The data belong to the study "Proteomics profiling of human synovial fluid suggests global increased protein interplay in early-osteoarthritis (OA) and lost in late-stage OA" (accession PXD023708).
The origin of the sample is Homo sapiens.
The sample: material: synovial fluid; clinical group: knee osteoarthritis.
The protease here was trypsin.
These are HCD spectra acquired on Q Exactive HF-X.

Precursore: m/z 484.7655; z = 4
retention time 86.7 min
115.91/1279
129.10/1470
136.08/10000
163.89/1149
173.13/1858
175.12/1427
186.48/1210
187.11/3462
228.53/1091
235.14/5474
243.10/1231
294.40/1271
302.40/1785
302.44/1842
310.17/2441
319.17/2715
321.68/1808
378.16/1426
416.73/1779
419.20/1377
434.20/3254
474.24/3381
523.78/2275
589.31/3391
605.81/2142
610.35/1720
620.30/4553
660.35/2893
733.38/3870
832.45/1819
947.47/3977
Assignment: VKDLATVYVDVLK(cm)DSGR
Conf.: moderate, 75%
Peak labels: 175.12 is y1+ | 319.17 is y3+ | 434.20 is y4+ | 620.30 is y5+ | 733.38 is y6+ | 832.45 is y7+ | 416.73 is y7++ | 947.47 is y8+ | 474.24 is y8++ | 523.78 is y9++ | 378.16 is internal YVD | 136.08 is immonium Y